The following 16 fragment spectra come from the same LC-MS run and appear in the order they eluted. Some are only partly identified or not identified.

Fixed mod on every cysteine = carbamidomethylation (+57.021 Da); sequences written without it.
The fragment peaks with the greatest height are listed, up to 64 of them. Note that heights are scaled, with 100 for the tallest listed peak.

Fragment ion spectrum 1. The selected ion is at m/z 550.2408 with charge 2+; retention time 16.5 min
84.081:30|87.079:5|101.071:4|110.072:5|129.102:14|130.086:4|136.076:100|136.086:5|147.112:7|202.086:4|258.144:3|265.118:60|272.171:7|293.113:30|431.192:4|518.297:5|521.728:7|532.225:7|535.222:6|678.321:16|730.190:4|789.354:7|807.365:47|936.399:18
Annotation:
147.11 → y1+ +K
518.30 → y3+ +K(+114.04)E
678.32 → y4+ +C
807.37 → y5+ +E
936.40 → y6+ +E
293.11 → b2+ +YE
129.10 → y1-H2O+
130.09 → y1-NH3+
258.14 → y2-H2O+
789.35 → y5-H2O+
265.12 → a2+
84.08 → Imm-K-NH3
136.08 → Imm-Y
Match: YEECK(+114.04)EK (very strong, 99%)
Modified residues: a diglycine remnant of ubiquitin on K5
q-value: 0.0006
Precursor neutral mass: 1098.467 Da

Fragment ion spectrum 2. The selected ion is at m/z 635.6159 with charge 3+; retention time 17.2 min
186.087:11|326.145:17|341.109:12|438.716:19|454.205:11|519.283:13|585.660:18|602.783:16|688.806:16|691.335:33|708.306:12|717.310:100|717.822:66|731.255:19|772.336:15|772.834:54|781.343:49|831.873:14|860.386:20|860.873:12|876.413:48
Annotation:
519.28 → y4+
691.34 → y6+ +GD
876.41 → y8+ +GQ
438.72 → y8++
602.78 → y11++ +EAQ
688.81 → y13++ +GD
717.31 → y14++ +G
781.34 → y15++ +Q
831.87 → y16++ +T
860.39 → y17++ +G
186.09 → b3+ +GGA
708.31 → y14-H2O++
772.34 → y15-H2O++
772.83 → y15-NH3++
326.15 → b5-H2O+
454.21 → b6-H2O+
Match: GGAGTQGGDEAQGQGDDRTK (strong, 90%)
Modified residues: none
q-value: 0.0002
Precursor neutral mass: 1903.826 Da

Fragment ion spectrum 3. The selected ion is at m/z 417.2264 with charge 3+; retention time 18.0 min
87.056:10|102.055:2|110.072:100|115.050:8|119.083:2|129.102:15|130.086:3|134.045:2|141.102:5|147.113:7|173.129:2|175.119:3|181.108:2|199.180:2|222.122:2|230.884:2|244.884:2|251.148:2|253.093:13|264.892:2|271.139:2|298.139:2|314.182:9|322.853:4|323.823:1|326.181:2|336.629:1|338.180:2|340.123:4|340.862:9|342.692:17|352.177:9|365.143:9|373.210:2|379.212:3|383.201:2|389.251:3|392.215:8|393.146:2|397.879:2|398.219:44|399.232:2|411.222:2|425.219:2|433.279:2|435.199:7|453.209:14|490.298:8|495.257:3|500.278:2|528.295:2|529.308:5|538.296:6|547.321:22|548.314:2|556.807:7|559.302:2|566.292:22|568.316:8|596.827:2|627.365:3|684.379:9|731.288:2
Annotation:
147.11 → y1+ +K
389.25 → y2+ +K(+114.04)
490.30 → y3+ +T
547.32 → y4+ +G
684.38 → y5+ +H
342.69 → y5++
399.23 → y6++ +L
556.81 → y9++ +DSL
253.09 → b2+ +HD
340.12 → b3+ +S
453.21 → b4+ +L
566.29 → b5+ +L
352.18 → b6++ +H
129.10 → y1-H2O+
130.09 → y1-NH3+
529.31 → y4-H2O+
435.20 → b4-H2O+
538.30 → a5+
411.22 → precursor-H2O+++
251.15 → internal-LH
110.07 → Imm-H
Match: HDSLLHGTK(+114.04)K (very strong, 99%)
Modified residues: a diglycine remnant of ubiquitin on K9
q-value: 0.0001
Precursor neutral mass: 1248.657 Da

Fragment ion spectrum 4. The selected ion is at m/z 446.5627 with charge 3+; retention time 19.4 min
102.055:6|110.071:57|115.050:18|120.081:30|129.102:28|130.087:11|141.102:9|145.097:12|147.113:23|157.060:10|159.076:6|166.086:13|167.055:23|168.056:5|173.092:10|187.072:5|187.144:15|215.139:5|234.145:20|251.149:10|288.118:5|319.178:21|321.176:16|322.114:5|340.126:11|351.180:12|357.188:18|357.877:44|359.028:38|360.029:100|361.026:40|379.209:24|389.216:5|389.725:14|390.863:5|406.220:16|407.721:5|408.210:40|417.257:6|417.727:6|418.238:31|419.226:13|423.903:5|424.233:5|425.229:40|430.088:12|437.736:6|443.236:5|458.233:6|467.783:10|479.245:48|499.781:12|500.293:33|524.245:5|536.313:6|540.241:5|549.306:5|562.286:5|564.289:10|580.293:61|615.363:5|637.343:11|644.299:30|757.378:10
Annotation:
417.26 → y2+ +K(+114.04)R
564.29 → y3+ +M(+15.99)
351.18 → y4++ +H
407.72 → y5++ +L
443.24 → y6++ +A
499.78 → y7++ +L
379.21 → y8+++ +H
340.13 → b3+ +SDH
524.25 → b5+ +LA
500.29 → y3-CH4SO+
319.18 → y4-CH4SO++
467.78 → y7-CH4SO++
322.11 → b3-H2O+
425.23 → precursor-CH4SO+++
110.07 → Imm-H
Match: SDHLALHM(+15.99)K(+114.04)R (strong, 90%)
Modified residues: oxidation on M8 and a diglycine remnant of ubiquitin on K9
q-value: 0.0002
Precursor neutral mass: 1336.666 Da

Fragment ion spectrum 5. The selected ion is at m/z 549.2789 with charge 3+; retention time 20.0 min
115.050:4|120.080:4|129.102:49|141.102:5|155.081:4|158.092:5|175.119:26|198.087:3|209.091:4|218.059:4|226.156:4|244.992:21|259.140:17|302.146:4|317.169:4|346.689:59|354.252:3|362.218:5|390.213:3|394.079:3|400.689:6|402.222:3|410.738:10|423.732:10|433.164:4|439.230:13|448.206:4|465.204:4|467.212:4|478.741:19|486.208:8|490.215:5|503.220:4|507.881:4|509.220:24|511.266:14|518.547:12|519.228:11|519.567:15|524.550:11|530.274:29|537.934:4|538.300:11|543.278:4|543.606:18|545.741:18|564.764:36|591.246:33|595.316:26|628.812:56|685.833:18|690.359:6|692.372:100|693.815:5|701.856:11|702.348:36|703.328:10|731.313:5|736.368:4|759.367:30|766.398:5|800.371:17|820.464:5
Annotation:
175.12 → y1+ +R
703.33 → y6+
800.37 → y7+ +P
400.69 → y7++
478.74 → y8++ +R
564.76 → y10++ +GD
628.81 → y11++ +K
702.35 → y12++ +F
390.21 → b2+ +K(+114.04)F
690.36 → b5+ +KGD
423.73 → b6++ +R
736.37 → b12++
158.09 → y1-NH3+
362.22 → a2+
543.28 → precursor-H2O+++
543.61 → precursor-NH3+++
120.08 → Imm-F
Match: K(+114.04)FKGDRPPCSPSR (moderate, 65%); KFK(+114.04)GDRPPCSPSR (very weak, 35%)
Localization is not certain.
Precursor neutral mass: 1644.815 Da

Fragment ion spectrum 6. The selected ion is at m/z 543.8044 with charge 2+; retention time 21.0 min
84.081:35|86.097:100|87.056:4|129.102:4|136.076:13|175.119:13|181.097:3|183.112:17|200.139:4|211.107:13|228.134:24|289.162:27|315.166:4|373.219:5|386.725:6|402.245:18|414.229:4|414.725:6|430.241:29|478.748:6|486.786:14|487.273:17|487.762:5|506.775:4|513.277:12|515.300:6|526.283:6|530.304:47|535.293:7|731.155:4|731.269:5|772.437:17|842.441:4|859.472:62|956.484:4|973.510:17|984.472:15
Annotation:
175.12 → y1+ +R
289.16 → y2+ +N
402.25 → y3+ +L
530.30 → y4+ +Q
772.44 → y5+ +K(+114.04)
386.73 → y5++
859.47 → y6+ +S
430.24 → y6++
973.51 → y7+ +N
228.13 → b2+ +LN
315.17 → b3+ +S
513.28 → y4-NH3+
842.44 → y6-NH3+
956.48 → y7-NH3+
478.75 → y7-NH3++
211.11 → b2-NH3+
200.14 → a2+
535.29 → precursor-NH3++
86.10 → Imm-L/I
87.06 → Imm-N
Match: LNSK(+114.04)QLNR (very strong, 99%)
Modified residues: a diglycine remnant of ubiquitin on K4
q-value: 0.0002
Precursor neutral mass: 1085.594 Da

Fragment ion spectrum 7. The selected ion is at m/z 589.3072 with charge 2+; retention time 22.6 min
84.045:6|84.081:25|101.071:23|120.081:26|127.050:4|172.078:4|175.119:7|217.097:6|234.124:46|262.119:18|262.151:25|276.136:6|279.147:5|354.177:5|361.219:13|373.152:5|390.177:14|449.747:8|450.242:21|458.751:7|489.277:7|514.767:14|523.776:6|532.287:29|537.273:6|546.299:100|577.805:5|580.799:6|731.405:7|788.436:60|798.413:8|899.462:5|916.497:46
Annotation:
175.12 → y1+ +R
262.15 → y2+ +S
361.22 → y3+ +V
489.28 → y4+ +Q
546.30 → y5+ +G
788.44 → y6+ +K(+114.04)
916.50 → y7+ +Q
458.75 → y7++
532.29 → y8++ +F
262.12 → b2+ +NF
390.18 → b3+ +Q
899.46 → y7-NH3+
449.75 → y7-H2O++
450.24 → y7-NH3++
523.78 → y8-NH3++
373.15 → b3-NH3+
234.12 → a2+
580.80 → precursor-NH3++
276.14 → internal-FQ
84.05 → Imm-Q-NH3
101.07 → Imm-Q
120.08 → Imm-F
Match: NFQK(+114.04)GQVSR (very strong, 99%)
Modified residues: a diglycine remnant of ubiquitin on K4
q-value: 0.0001
Precursor neutral mass: 1176.600 Da

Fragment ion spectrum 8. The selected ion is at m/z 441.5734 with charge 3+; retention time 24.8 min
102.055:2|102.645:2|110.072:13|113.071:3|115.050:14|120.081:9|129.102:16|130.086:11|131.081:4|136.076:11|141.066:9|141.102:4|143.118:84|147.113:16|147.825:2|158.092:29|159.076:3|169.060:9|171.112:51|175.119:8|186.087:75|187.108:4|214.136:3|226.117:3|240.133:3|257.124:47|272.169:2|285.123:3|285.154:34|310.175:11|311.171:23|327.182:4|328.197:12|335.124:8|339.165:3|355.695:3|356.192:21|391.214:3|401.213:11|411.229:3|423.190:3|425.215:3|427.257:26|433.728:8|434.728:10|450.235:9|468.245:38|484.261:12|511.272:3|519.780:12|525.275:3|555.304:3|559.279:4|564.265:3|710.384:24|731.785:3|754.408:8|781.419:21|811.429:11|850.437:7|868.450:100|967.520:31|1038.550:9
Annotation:
147.11 → y1+ +K
310.18 → y2+ +Y
468.25 → y4+ +GT
710.38 → y5+ +K(+114.04)
355.70 → y5++
781.42 → y6+ +A
391.21 → y6++
868.45 → y7+ +S
434.73 → y7++
967.52 → y8+ +V
484.26 → y8++
1038.55 → y9+ +A
519.78 → y9++
171.11 → b2+ +VA
285.15 → b3+ +N
356.19 → b4+ +A
129.10 → y1-H2O+
130.09 → y1-NH3+
450.24 → y4-H2O+
226.12 → y4-NH3++
850.44 → y7-H2O+
511.27 → y9-NH3++
339.17 → b4-NH3+
143.12 → a2+
328.20 → a4+
131.08 → internal-SA-CO
141.07 → internal-SA-H2O
158.09 → internal-AN-CO
159.08 → internal-SA
186.09 → internal-AN
187.11 → internal-VS
257.12 → internal-ANA
401.21 → internal-SAK(+114.04)
136.08 → Imm-Y
Match: VANAVSAK(+114.04)GTYK (very strong, 99%)
Modified residues: a diglycine remnant of ubiquitin on K8
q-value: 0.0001
Precursor neutral mass: 1321.698 Da

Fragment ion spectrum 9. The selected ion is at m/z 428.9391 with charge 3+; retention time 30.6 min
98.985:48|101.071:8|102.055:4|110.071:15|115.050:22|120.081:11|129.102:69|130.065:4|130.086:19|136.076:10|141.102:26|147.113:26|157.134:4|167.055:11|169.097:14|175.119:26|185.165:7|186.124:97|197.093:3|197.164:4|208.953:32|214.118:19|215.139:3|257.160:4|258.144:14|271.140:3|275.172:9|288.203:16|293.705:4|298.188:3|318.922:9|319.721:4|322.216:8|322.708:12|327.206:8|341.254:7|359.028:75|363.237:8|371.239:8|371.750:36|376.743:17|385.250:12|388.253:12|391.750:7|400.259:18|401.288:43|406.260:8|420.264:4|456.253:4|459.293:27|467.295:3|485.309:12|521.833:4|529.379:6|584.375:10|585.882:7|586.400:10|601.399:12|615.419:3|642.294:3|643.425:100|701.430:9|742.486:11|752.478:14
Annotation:
147.11 → y1+ +K
275.17 → y2+ +Q
388.25 → y3+ +L
459.29 → y4+ +A
701.43 → y5+ +K(+114.04)
341.25 → b3+ +KLV
485.31 → b5+ +GS
584.38 → b6+ +V
129.10 → y1-H2O+
130.09 → y1-NH3+
257.16 → y2-H2O+
258.14 → y2-NH3+
467.30 → b5-H2O+
101.07 → Imm-Q
Match: KLVGSVK(+114.04)ALQK (strong, 90%)
Modified residues: a diglycine remnant of ubiquitin on K7
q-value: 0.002
Precursor neutral mass: 1283.795 Da

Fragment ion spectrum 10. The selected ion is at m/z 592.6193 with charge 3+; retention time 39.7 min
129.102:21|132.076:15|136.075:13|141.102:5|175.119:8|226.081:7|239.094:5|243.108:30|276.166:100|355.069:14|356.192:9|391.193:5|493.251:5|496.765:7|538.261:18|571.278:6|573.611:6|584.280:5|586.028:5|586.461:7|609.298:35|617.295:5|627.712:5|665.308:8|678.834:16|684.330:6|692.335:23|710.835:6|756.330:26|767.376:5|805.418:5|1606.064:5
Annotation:
175.12 → y1+ +R
276.17 → y2+ +T
391.19 → y3+ +D
538.26 → y4+ +F
609.30 → y5+ +A
756.33 → y6+ +M(+15.99)
710.84 → y11++
767.38 → y12++ +L
243.11 → b2+ +NQ
356.19 → b3+ +L
493.25 → b4+ +H
584.28 → b9++
692.34 → y6-CH4SO+
805.42 → y7-CH4SO+
678.83 → y11-CH4SO++
226.08 → b2-NH3+
684.33 → b11-H2O++
Match: NQLHGDK(+114.04)LM(+15.99)AFDTR (very strong, 99%)
Modified residues: a diglycine remnant of ubiquitin on K7 and oxidation on M9
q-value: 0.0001
Precursor neutral mass: 1774.836 Da

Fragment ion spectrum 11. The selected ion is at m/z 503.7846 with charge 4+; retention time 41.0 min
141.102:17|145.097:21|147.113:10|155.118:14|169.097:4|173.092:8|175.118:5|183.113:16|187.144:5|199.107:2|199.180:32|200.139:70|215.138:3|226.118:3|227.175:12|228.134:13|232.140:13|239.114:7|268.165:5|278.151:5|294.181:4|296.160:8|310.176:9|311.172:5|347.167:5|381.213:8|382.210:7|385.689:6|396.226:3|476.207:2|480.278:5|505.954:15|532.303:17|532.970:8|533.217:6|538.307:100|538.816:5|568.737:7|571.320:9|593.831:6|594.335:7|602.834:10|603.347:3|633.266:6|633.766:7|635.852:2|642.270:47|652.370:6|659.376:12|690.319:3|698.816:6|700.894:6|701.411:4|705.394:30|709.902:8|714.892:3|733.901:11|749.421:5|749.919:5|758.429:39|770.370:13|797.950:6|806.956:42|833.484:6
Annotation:
147.11 → y1+ +K
310.18 → y2+ +Y
381.21 → y3+ +A
480.28 → y4+ +V
705.39 → y6+ +PQ
833.48 → y7+ +K
602.83 → y9++ +EK(+114.04)
659.38 → y10++ +L
709.90 → y11++ +T
758.43 → y12++ +P
505.95 → y12+++
806.96 → y13++ +P
228.13 → b2+ +NL
296.16 → y5-NH3++
593.83 → y9-H2O++
700.89 → y11-H2O++
749.42 → y12-H2O++
749.92 → y12-NH3++
797.95 → y13-H2O++
311.17 → b3-H2O+
382.21 → b4-H2O+
200.14 → a2+
141.10 → internal-AP-CO
145.10 → internal-TA-CO
169.10 → internal-AP
173.09 → internal-TA
187.14 → internal-LT-CO
199.11 → internal-PT
215.14 → internal-LT
226.12 → internal-PQ
396.23 → internal-PQVA
594.34 → y9-H2O++ 13C
Match: NLTAPPTLEK(+114.04)KPQVAYK (strong, 90%); NLTAPPTLEKK(+114.04)PQVAYK (very weak, 10%)
Localization is not certain.
Modified residues: a diglycine remnant of ubiquitin on K10
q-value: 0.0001
Precursor neutral mass: 2011.109 Da

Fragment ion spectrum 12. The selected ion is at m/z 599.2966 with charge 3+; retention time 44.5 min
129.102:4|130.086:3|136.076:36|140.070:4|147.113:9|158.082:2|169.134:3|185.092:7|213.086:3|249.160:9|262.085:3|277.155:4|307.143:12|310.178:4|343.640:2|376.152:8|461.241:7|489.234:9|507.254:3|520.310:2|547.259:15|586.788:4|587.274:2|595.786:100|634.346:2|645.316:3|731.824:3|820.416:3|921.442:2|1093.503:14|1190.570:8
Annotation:
147.11 → y1+ +K
307.14 → y2+ +C
1093.50 → y8+
547.26 → y8++
1190.57 → y9+ +P
595.79 → y9++
507.25 → b4+
645.32 → b10++
129.10 → y1-H2O+
130.09 → y1-NH3+
586.79 → y9-H2O++
587.27 → y9-NH3++
213.09 → b2-H2O+
376.15 → b3-H2O+
489.23 → b4-H2O+
185.09 → internal-PS
249.16 → internal-YL-CO
277.16 → internal-YL
136.08 → Imm-Y
Match: ETYLVPPSCK(+114.04)SICK (strong, 90%)
Modified residues: a diglycine remnant of ubiquitin on K10
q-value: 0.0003
Precursor neutral mass: 1794.868 Da

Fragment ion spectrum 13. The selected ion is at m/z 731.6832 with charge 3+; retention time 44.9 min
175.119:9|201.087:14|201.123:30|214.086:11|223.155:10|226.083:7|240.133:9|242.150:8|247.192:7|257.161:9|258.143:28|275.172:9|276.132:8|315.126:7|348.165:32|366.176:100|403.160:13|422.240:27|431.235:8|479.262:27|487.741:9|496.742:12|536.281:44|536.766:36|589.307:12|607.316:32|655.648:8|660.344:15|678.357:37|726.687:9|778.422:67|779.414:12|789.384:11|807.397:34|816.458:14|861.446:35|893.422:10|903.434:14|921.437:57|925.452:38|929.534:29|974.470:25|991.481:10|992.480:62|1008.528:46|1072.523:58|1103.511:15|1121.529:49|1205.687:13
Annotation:
275.17 → y2+ +QK
422.24 → y3+ +F
536.28 → y4+ +N
778.42 → y5+ +K(+114.04)
925.45 → y6+ +M(+15.99)
1072.52 → y7+ +F
536.77 → y7++
655.65 → y15+++
366.18 → b3+ +EVH
479.26 → b4+ +I
240.13 → b4++
607.32 → b5+ +Q
678.36 → b6+ +A
807.40 → b7+ +E
921.44 → b8+ +N
992.48 → b9+ +A
496.74 → b9++
1121.53 → b10+ +E
257.16 → y2-H2O+
258.14 → y2-NH3+
1008.53 → y7-CH4SO+
348.17 → b3-H2O+
589.31 → b5-H2O+
660.34 → b6-H2O+
789.38 → b7-H2O+
903.43 → b8-H2O+
974.47 → b9-H2O+
487.74 → b9-H2O++
1103.51 → b10-H2O+
201.12 → a2+
201.09 → internal-AE
242.15 → internal-IQ
276.13 → internal-FQ
Match: EVHIQAENAEFM(+15.99)K(+114.04)NFQK (very strong, 99%)
Modified residues: oxidation on M12 and a diglycine remnant of ubiquitin on K13
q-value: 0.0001
Precursor neutral mass: 2192.028 Da

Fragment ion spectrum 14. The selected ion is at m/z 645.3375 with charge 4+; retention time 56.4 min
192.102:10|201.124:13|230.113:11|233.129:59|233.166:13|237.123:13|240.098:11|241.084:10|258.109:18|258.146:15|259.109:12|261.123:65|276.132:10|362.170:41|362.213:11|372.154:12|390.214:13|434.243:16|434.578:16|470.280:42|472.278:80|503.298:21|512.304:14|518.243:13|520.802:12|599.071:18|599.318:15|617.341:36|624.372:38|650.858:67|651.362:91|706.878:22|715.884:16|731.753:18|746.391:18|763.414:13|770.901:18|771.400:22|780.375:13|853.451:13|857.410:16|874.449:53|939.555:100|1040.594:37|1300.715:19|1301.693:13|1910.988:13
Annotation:
472.28 → y4+
939.56 → y8+
470.28 → y8++
1040.59 → y9+ +T
520.80 → y9++
1300.72 → y11+ +PY
650.86 → y11++
434.24 → y11+++
390.21 → b2+ +K(+114.04)F
503.30 → b3+ +L
617.34 → b4+ +N
746.39 → b5+ +E
874.45 → b6+ +Q
258.15 → y2-H2O+
706.88 → y12-NH3++
770.90 → y13-NH3++
857.41 → b6-NH3+
362.21 → a2+
230.11 → internal-EQ-CO
233.13 → internal-PY-CO
240.10 → internal-EQ-H2O
258.11 → internal-EQ
261.12 → internal-PY
276.13 → internal-QF
362.17 → internal-PYT
372.15 → internal-NEQ
434.58 → y11+++ 13C
651.36 → y11++ 13C
771.40 → y13-NH3++ 13C
Match: K(+114.04)FLNEQFQEPYTPELKPVEK (strong, 90%)
Modified residues: a diglycine remnant of ubiquitin on K1
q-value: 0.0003
Precursor neutral mass: 2577.321 Da

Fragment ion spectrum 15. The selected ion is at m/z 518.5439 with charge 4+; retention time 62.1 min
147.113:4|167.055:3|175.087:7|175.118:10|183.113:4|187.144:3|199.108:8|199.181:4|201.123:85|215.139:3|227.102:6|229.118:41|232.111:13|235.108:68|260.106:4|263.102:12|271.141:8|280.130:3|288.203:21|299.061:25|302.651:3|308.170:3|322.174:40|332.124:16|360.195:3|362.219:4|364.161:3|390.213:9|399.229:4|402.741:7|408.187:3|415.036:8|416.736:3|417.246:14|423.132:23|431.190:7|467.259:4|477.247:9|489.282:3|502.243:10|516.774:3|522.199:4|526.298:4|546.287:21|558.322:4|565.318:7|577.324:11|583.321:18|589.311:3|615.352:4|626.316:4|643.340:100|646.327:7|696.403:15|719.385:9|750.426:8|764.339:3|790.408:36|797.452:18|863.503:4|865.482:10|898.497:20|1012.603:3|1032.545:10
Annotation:
147.11 → y1+ +K
526.30 → y4+ +HLE
583.32 → y5+ +G
696.40 → y6+ +L
797.45 → y7+ +T
399.23 → y7++
898.50 → y8+ +T
865.48 → y14++
577.32 → y14+++
229.12 → b2+ +DL
201.12 → a2+
308.17 → internal-LGH
364.16 → internal-PEH
477.25 → internal-LPEH
558.32 → internal-K(+114.04)LTT
719.39 → internal-PEHLK(+114.04)
Match: DLLPEHLK(+114.04)LTTLGHLEK (very strong, 99%)
Modified residues: a diglycine remnant of ubiquitin on K8
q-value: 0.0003
Precursor neutral mass: 2070.146 Da

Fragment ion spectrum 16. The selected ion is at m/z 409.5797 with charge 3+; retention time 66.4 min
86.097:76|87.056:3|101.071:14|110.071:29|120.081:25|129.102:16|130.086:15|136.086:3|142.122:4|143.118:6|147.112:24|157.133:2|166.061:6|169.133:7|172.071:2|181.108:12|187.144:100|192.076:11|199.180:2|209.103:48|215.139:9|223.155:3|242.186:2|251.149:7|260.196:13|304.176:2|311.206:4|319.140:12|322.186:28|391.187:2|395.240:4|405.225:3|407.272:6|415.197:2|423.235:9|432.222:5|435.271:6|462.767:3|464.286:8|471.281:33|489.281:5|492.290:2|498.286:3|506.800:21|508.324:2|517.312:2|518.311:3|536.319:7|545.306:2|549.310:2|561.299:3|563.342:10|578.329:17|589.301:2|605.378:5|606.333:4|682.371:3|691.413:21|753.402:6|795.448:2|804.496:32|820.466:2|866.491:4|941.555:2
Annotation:
147.11 → y1+ +K
260.20 → y2+ +I
464.29 → y4+ +GF
578.33 → y5+ +N
691.41 → y6+ +I
804.50 → y7+ +L
941.56 → y8+ +H
471.28 → y8++
506.80 → y9++ +A
563.34 → y10++ +L
215.14 → b2+ +TL
423.24 → b4+ +AH
536.32 → b5+ +L
820.47 → b8+ +ING
129.10 → y1-H2O+
130.09 → y1-NH3+
242.19 → y2-H2O+
561.30 → y5-NH3+
462.77 → y8-NH3++
498.29 → y9-NH3++
405.23 → b4-H2O+
518.31 → b5-H2O+
187.14 → a2+
395.24 → a4+
508.32 → a5+
172.07 → internal-NG
181.11 → internal-AH-CO
209.10 → internal-AH
223.16 → internal-HL-CO
251.15 → internal-HL
319.14 → internal-NGF
322.19 → internal-LAH
432.22 → internal-INGF
435.27 → internal-LAHL
86.10 → Imm-L/I
87.06 → Imm-N
110.07 → Imm-H
120.08 → Imm-F
Match: TLAHLINGFIK (very strong, 99%)
Modified residues: none
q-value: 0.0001
Precursor neutral mass: 1225.717 Da

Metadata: Origin (species): Mus musculus. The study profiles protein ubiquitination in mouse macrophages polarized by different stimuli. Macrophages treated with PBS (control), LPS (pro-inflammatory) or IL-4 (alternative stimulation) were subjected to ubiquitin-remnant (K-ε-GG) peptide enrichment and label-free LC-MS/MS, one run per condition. Urea lysis, DTT reduction, iodoacetamide alkylation, trypsin digestion, C18 desalting, K-ε-GG antibody enrichment (PTMScan); nanoLC on 30 cm C18 column, Q Exactive Plus data-dependent top 10, positive mode. Conditions of this sample: material: macrophages; treatment: interleukin-4; extract: K-ε-GG ubiquitin remnant peptide enrichment. Protease: trypsin. MS2 fragmentation method: HCD.